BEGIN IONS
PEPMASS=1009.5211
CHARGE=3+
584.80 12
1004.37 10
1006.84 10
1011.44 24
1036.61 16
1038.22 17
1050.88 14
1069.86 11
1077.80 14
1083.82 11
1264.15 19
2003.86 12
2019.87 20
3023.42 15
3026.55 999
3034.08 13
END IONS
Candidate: GSQGGLSQDFVEALK[+72.0211]AVVGSPHVSTASAVR
Reliability: very low
Other possibilities: nothing close
Precursor neutral mass: 3025.541 Da
Interpreted peaks: precursor at 3026.55, y24^2 at 1264.15, y12^2 at 584.80

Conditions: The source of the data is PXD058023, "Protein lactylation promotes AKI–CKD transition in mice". The sample analysed here came from Mus musculus. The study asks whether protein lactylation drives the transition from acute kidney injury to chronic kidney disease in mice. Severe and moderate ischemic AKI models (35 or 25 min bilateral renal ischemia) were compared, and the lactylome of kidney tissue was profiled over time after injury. The sample was digested using trypsin. These spectra were measured on timsTOF Pro. The peak lists were processed by MaxQuant, which moves fragments of known charge to their 1+ m/z.